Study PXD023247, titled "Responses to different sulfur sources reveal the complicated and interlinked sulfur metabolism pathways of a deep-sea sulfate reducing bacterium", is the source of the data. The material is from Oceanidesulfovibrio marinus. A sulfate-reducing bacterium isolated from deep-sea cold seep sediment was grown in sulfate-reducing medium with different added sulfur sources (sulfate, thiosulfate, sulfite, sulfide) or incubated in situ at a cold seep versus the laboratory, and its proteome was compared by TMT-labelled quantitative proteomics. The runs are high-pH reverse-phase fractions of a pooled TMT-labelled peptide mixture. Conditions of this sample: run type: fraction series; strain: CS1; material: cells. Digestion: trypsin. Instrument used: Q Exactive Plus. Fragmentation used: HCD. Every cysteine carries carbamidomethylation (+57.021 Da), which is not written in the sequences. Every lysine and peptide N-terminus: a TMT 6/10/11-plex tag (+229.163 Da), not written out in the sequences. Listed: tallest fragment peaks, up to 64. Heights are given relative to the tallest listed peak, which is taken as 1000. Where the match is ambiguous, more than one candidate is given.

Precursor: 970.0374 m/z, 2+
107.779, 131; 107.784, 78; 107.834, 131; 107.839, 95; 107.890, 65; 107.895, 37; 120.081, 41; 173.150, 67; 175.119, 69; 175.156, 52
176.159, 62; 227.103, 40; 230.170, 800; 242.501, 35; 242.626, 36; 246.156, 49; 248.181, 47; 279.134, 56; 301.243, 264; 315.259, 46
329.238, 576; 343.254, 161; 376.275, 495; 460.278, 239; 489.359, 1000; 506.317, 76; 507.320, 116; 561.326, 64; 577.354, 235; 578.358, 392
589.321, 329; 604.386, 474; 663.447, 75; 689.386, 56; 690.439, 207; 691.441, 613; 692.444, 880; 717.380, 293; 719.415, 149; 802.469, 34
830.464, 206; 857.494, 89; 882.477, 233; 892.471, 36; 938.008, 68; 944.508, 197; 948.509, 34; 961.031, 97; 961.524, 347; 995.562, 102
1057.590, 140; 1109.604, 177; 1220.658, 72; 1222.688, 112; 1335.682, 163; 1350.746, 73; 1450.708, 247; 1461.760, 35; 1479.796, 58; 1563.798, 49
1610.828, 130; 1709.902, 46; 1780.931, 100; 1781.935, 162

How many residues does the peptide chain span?
Its length is 12 residues.

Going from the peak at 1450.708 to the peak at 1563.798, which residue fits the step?
Here the gap is 113.090, a match for leucine or isoleucine (L/I) with its residue mass of 113.084.

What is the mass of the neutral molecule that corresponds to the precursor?
Computed: 1938.060 Da. Method: (m/z − 1.00728) × 2.

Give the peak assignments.
* 376.28 = y(1)
* 489.36 = y(2)
* 604.39 = y(3)
* 719.42 = y(4)
* 882.48 = y(5)
* 995.56 = y(6)
* 1109.60 = y(7)
* 1222.69 = y(8)
* 1350.75 = y(9)
* 1479.80 = y(10)
* 1610.83 = y(11)
* 329.24 = b(1)
* 460.28 = b(2)
* 589.32 = b(3)
* 717.38 = b(4)
* 830.46 = b(5)
* 944.51 = b(6)
* 1057.59 = b(7)
* 1220.66 = b(8)
* 1335.68 = b(9)
* 1450.71 = b(10)
* 1563.80 = b(11)
* 301.24 = a(1)
* 561.33 = a(3)
* 689.39 = a(4)
* 802.47 = a(5)
* 961.03 = parent-H2O^2
* 961.52 = parent-NH3^2
* 230.17 = intact tag

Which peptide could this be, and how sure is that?
VMEQLNLYDDLK (99%)